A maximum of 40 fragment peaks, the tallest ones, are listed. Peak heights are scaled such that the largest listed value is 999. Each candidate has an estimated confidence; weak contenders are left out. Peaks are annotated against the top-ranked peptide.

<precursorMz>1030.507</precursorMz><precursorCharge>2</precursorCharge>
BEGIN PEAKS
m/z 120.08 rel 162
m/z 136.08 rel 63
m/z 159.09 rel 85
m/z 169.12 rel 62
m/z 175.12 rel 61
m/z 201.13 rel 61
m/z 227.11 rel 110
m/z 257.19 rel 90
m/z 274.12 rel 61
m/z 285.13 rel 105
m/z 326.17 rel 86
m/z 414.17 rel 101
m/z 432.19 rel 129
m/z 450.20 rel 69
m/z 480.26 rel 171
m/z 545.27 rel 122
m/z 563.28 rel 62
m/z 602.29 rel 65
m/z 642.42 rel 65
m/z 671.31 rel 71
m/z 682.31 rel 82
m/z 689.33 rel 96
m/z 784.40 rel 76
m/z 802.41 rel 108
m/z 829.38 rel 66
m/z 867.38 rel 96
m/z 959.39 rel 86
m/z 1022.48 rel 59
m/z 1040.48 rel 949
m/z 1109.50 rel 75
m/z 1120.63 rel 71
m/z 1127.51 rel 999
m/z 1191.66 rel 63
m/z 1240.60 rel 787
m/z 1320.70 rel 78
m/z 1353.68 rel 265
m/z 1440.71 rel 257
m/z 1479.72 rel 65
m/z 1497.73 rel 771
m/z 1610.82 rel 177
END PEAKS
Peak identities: 175.12 is y(1) +R, 480.26 is y(4) +TFG, 682.31 is y(6) +SD, 829.38 is y(7) +F, 1040.48 is y(9) +PN, 1127.51 is y(10) +S, 1240.60 is y(11) +L, 1353.68 is y(12) +L, 1440.71 is y(13) +S, 1497.73 is y(14) +G, 1610.82 is y(15) +L, 450.20 is b(5), 563.28 is b(6) +L, 1022.48 is y(9)-H2O, 1109.50 is y(10)-H2O, 1479.72 is y(14)-H2O, 432.19 is b(5)-H2O, 545.27 is b(6)-H2O, 602.29 is b(7)-H2O, 689.33 is b(8)-H2O, 802.41 is b(9)-H2O
Interpretation: SAGSFLGSLLSPNFSDTFGR - 99%
Modifications: none
Calculated mass: 2059.0011 Da
Share of listed intensity explained: 77%
Cleavages seen: 11 of 19
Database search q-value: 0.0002
Order taken from the database: S1-F5, P12-N13, S15-D16, T17-G19

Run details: The proteins underwent trypsin digestion.